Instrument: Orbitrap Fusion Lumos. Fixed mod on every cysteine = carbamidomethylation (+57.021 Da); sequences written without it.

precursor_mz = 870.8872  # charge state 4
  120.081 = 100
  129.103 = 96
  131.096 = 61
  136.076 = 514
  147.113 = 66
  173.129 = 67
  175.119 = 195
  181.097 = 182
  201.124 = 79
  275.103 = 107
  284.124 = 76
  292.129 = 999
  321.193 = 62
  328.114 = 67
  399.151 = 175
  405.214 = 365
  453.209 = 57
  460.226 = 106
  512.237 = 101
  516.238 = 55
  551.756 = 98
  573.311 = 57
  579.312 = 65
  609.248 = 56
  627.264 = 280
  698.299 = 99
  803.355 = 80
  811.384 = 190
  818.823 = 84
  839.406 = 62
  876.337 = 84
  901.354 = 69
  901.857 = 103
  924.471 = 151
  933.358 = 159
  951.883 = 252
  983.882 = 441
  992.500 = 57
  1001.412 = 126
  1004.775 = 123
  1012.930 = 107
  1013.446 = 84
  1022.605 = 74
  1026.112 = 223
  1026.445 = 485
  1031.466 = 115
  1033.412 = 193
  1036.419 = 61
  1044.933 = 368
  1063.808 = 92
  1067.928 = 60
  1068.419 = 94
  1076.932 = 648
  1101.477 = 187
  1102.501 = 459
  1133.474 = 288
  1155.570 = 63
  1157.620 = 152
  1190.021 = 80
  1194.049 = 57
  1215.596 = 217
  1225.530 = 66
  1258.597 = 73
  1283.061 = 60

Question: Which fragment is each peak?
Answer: 175.12: y1 +R | 453.21: y3 +YD | 818.82: y12^2+ | 876.34: y13^2+ +D | 933.36: y14^2+ +N | 983.88: y15^2+ +T | 1033.41: y16^2+ +V | 1076.93: y17^2+ +S | 1133.47: y18^2+ +I | 1190.02: y19^2+ +L | 1225.53: y20^2+ +A | 1026.11: y26^3+ | 1063.81: y27^3+ +L | 292.13: b2 +YQ | 405.21: b3 +L | 803.36: b7 | 1031.47: b9 +LD | 1102.50: b10 +A | 1215.60: b11 +L | 901.35: y14-64^2+ | 951.88: y15-64^2+ | 1001.41: y16-64^2+ | 1044.93: y17-64^2+ | 1067.93: y17-18^2+ | 1068.42: y17-17^2+ | 1101.48: y18-64^2+ | 275.10: b2-17 | 173.13: int. IS-28 | 201.12: int. IS | 284.12: int. PGE | 399.15: int. PGED | 512.24: int. PGEDL | 627.26: int. PGEDLD | 136.08: Imm-Y | 901.86: y14-64^2+ 13C | 1026.45: y26^3+ 13C

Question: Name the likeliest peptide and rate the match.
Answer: YQLPGEDLDALISVTNDEDLEHM(ox)M(ox)HEYDR
Reliability: 0.99

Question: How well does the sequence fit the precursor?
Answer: Expected m/z 870.8856; deviation +1.8 ppm.

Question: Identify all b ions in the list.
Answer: b2, b3, b7, b9, b10 and b11.

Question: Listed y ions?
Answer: y1, y3, y12, y13, y14, y15, y16, y17, y18, y19, y20, y26 and y27.

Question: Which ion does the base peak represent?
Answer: m/z 292.129 is assigned as b2, that is, the first 2 residues (YQ), charge 1+.